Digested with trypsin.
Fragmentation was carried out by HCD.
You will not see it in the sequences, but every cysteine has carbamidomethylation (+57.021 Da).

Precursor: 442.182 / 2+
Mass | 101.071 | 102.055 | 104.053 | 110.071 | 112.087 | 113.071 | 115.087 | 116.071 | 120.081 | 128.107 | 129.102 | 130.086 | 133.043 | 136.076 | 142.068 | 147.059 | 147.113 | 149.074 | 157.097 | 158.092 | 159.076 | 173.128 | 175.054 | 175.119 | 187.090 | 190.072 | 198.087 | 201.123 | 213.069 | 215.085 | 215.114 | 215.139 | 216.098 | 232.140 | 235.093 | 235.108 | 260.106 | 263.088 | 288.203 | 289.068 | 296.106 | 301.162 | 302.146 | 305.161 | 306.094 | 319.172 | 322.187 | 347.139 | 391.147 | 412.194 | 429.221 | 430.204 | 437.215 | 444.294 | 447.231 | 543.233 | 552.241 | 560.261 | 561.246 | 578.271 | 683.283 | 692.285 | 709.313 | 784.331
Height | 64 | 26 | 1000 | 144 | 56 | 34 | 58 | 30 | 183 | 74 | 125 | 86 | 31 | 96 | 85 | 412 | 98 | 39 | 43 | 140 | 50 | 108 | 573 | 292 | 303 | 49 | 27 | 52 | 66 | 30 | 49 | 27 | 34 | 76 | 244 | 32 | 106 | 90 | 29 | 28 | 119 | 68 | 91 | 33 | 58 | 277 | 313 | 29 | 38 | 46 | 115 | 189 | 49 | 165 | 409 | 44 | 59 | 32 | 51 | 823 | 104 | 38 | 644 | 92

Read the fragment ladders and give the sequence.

Precursor m/z 442.182 at 2+ works out to 882.349 Da neutral mass.

y series (read from the C-terminus; start 19.018, water plus a proton):
y1 175.119: +156.101 = R
y2 232.140: +57.021 = G
y3 319.172: +87.032 = S
y4 447.231: +128.059 = Q
y5 578.271: +131.040 = M
y6 709.313: +131.042 = M
From the last y ion to the whole peptide (MH+): 174.04 = residues left unassigned

b ions in order from the N-terminus, measured from a proton (1.007):
b? 175.054: +174.047 = tentatively S + S
b? 306.094: +131.040 = M

These steps get as far as <gap 174.047>MMQSGR, leaving the gaps open.

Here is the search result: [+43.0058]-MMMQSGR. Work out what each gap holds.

[+43.0058]-M weighs 174.046, for the gap of 174.047.
The peptide's calculated mass is 882.351 Da.

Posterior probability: 99%
Matched peaks: 101.071 imm(Q) | 104.053 imm(M) | 112.087 imm(R-NH3) | 147.059 a1 | 158.092 y1-NH3 | 175.054 b1 | 175.119 y1 | 198.087 internal-QS-H2O | 215.114 y2-NH3 | 216.098 internal-QS | 232.140 y2 | 235.093 internal-MM-CO | 260.106 internal-MQ | 263.088 internal-MM | 301.162 y3-H2O | 302.146 y3-NH3 | 306.094 b2 | 319.172 y3 | 347.139 internal-MQS | 391.147 internal-MMQ | 429.221 y4-H2O | 430.204 y4-NH3 | 447.231 y4 | 560.261 y5-H2O | 561.246 y5-NH3 | 578.271 y5 | 692.285 y6-NH3 | 709.313 y6